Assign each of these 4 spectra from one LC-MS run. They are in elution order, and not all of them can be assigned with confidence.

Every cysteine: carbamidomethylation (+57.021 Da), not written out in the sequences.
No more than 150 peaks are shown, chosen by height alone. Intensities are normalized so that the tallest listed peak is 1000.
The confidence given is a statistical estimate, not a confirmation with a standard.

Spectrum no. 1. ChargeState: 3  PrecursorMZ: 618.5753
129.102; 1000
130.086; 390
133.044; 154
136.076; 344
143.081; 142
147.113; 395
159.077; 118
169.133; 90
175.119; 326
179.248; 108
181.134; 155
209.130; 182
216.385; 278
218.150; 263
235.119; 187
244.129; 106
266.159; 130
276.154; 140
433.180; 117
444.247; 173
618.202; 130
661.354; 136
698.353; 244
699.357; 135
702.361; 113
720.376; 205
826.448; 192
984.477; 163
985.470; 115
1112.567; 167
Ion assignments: -
What it could be: unassigned

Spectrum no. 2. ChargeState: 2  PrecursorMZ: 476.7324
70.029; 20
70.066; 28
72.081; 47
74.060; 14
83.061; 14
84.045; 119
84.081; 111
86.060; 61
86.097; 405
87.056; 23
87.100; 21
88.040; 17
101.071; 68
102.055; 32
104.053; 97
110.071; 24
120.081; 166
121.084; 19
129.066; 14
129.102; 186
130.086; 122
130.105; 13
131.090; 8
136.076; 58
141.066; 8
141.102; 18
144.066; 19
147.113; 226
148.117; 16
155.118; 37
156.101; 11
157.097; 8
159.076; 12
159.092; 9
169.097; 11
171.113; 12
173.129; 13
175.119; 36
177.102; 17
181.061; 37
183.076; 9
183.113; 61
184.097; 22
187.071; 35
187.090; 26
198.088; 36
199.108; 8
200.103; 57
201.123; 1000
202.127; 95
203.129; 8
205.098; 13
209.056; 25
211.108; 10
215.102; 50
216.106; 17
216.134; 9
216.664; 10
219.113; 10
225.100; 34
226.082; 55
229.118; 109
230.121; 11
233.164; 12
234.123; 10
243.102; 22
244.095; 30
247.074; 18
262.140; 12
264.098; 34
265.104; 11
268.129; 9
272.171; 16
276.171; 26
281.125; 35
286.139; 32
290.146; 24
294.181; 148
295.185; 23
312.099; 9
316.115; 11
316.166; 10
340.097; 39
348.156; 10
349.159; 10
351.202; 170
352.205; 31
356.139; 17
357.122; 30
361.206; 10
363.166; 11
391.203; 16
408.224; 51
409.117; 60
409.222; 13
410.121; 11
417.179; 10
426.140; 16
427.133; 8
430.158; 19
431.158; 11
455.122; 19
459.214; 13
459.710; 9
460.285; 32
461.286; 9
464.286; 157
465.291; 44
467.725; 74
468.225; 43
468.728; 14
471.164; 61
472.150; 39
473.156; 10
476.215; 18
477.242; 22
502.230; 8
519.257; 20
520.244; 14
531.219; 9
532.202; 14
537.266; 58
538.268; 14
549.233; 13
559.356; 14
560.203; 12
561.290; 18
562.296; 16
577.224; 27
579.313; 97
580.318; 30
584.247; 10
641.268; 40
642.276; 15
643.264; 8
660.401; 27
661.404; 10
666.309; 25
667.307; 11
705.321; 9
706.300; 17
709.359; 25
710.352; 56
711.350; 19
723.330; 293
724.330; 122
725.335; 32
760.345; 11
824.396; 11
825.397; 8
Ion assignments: 147.113 y1, 294.181 y2, 351.202 y3, 464.286 y4, 579.313 y5, 710.352 y6, 824.396 y7, 129.102 y1-H2O, 130.086 y1-NH3, 276.171 y2-H2O, 225.100 b2-H2O, 226.082 b2-NH3, 356.139 b3-H2O, 357.122 b3-NH3, 471.164 b4-H2O, 472.150 b4-NH3, 584.247 b5-H2O, 641.268 b6-H2O, 101.071 a1, 467.725 p-H2O²⁺, 417.179 int(MDLG), 84.045 Q-NH3 immonium, 84.081 K-NH3 immonium, 86.097 L/I immonium, 87.056 N immonium, 88.040 D immonium, 104.053 M immonium, 120.081 F immonium, 87.100 L/I immonium 13C, 121.084 F immonium 13C, 130.105 y1-H2O 13C, 131.090 y1-NH3 13C, 148.117 y1 13C, 295.185 y2 13C, 352.205 y3 13C, 465.291 y4 13C, 468.225 p-H2O²⁺ 13C, 468.728 p-H2O²⁺ 13C2, 473.156 b4-NH3 13C, 580.318 y5 13C, 642.276 b6-H2O 13C, 711.350 y6 13C, 825.397 y7 13C
What it could be: {"QNMDLGFK": "99%"}
Probably mixed in: DLGEENFK, charge 2, m/z 476.22; its peaks: 229.118 b2, 286.139 b3, 408.224 y3, 537.266 y4, 666.309 y5, 723.330 y6

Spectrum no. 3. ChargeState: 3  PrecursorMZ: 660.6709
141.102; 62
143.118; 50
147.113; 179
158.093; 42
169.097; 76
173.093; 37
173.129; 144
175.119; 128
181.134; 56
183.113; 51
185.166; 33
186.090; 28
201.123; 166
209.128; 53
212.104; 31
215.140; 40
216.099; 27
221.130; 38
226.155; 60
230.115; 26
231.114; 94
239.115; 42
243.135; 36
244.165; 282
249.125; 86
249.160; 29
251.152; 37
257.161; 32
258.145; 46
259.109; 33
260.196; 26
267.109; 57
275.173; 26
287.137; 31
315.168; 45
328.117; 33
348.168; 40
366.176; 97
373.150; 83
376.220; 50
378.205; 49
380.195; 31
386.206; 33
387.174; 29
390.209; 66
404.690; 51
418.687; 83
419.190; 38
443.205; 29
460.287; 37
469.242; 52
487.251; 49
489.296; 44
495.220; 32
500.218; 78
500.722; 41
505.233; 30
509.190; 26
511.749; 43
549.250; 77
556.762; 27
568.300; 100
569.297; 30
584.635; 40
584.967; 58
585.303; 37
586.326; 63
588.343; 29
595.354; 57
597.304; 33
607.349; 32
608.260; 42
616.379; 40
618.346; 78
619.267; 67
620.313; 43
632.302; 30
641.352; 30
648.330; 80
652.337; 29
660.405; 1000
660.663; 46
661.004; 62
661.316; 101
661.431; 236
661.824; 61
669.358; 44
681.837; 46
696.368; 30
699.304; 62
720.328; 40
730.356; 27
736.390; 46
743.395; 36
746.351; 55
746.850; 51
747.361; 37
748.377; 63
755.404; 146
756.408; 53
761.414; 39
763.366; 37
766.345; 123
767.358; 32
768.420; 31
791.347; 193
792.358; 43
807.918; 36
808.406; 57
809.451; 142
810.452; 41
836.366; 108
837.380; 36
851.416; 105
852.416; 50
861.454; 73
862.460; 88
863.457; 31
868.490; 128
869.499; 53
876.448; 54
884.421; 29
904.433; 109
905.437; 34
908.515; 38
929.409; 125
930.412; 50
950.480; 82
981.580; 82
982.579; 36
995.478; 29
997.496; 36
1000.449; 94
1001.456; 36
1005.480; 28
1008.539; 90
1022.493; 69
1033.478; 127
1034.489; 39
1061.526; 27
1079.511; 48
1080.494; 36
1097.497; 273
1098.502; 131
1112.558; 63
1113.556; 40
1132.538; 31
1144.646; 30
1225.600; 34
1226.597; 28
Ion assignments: 147.113 y1, 275.173 y2, 376.220 y3, 618.346 y5, 755.404 y6, 378.205 y6²⁺, 868.490 y7, 981.580 y8, 1144.646 y9, 641.352 y10²⁺, 743.395 y12²⁺, 807.918 y13²⁺, 876.448 y14²⁺, 584.635 y14³⁺, 366.176 b3, 495.220 b4, 699.304 b6, 836.366 b7, 418.687 b7²⁺, 500.218 b8²⁺, 556.762 b9²⁺, 1225.600 b10, 681.837 b11²⁺, 746.351 b12²⁺, 257.161 y2-H2O, 258.145 y2-NH3, 348.168 b3-H2O, 201.123 a2, 380.195 int(LHE), 419.190 b7²⁺ 13C, 500.722 b8²⁺ 13C, 584.967 y14³⁺ 13C, 585.303 y14³⁺ 13C2, 746.850 b12²⁺ 13C, 756.408 y6 13C, 869.499 y7 13C, 982.579 y8 13C, 1226.597 b10 13C
What it could be: {"DLHEGFHYIIHELTQK": "99%"}

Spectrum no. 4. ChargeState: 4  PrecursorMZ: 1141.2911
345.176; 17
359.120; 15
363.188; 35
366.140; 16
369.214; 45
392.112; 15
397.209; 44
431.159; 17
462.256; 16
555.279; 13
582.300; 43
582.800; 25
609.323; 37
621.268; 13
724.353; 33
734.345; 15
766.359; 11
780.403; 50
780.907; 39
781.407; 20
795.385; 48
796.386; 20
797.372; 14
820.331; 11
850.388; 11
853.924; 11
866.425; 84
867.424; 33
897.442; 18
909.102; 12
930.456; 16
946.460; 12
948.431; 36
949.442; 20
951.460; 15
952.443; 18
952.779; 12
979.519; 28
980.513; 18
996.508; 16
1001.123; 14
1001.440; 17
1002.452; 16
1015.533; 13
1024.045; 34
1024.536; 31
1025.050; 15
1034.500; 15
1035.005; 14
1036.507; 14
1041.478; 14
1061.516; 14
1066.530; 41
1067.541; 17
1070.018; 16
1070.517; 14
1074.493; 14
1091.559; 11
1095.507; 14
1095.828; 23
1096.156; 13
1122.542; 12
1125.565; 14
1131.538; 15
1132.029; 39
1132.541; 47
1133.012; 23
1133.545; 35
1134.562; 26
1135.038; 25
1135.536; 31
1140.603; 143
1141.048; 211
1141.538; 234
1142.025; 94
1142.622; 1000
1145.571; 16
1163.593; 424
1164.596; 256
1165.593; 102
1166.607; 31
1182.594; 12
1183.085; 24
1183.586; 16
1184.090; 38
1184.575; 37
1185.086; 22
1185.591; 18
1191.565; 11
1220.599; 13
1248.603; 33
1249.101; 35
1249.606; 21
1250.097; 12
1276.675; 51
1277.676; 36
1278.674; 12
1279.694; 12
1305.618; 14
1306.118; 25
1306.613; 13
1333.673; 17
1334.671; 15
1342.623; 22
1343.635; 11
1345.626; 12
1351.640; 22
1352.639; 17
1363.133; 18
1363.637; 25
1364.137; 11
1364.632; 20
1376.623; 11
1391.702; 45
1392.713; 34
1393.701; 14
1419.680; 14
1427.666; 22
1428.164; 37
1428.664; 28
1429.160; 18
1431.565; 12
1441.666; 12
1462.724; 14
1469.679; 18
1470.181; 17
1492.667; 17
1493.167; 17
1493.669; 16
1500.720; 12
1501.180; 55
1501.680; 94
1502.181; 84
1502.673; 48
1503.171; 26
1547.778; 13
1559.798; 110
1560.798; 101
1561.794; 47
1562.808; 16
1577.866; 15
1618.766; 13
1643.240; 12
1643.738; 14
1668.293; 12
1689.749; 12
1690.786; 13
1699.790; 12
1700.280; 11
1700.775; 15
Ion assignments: -
What it could be: no peptide assigned

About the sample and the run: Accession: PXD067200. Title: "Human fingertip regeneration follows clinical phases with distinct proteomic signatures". Origin (species): Homo sapiens. Recorded for this sample: material: wound fluid; clinical group: fingertip amputation wound; treatment: silicone finger cap. The digesting enzyme was trypsin. The experiment used Q Exactive HF as its mass spectrometer.